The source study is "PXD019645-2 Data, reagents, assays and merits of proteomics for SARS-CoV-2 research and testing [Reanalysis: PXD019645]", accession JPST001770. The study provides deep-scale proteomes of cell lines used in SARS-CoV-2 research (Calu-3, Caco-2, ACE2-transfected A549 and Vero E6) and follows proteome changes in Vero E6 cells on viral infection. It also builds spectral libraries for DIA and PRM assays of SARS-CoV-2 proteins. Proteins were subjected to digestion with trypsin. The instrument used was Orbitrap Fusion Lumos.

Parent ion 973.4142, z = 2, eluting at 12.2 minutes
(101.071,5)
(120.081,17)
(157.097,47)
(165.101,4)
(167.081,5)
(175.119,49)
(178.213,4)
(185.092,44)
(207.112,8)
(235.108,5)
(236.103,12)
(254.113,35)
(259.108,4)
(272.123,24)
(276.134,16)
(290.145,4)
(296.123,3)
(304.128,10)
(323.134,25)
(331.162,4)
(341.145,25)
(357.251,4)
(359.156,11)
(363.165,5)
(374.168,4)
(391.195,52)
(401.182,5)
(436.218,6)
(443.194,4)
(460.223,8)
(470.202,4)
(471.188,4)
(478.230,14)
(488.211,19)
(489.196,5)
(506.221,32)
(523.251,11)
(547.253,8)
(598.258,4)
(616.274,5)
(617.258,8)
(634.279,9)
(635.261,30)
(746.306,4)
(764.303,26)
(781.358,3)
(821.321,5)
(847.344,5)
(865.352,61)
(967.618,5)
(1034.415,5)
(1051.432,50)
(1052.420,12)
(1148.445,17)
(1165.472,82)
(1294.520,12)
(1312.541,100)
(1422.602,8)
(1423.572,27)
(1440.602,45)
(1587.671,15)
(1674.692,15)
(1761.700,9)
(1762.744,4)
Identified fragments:
immonium Q: 101.071
immonium F: 120.081
a(2): 157.097
b(2)-H2O: 167.081
y(1): 175.119
b(2): 185.092
int. SF-CO: 207.112
int. SF: 235.108
b(3)-H2O: 254.113
b(3): 272.123
int. FQ: 276.134
y(2): 290.145
a(4): 331.162
b(4)-H2O: 341.145
b(4): 359.156
int. SFQ: 363.165
y(3)-NH3: 374.168
y(3): 391.195
a(5): 478.230
b(5)-H2O: 488.211
y(4)-NH3: 489.196
b(5): 506.221
int. PSSFQ: 547.253
b(6)-H2O: 616.274
b(6)-NH3: 617.258
b(6): 634.279
y(5): 635.261
y(6): 764.303
y(7)-H2O: 847.344
y(7): 865.352
y(8): 1051.432
y(9)-NH3: 1148.445
y(9): 1165.472
y(10): 1312.541
b(12)-H2O: 1422.602
b(12)-NH3: 1423.572
b(12): 1440.602
y(12): 1587.671
y(13): 1674.692
Best match: SPSSFQFNWTEEDTDR, probability 0.99
Mods: none
Precursor error: +0.6 ppm
Intensity explained: 85%
Backbone bonds with an ion: 14 of 15
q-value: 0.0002
Observed mass: 1944.814 Da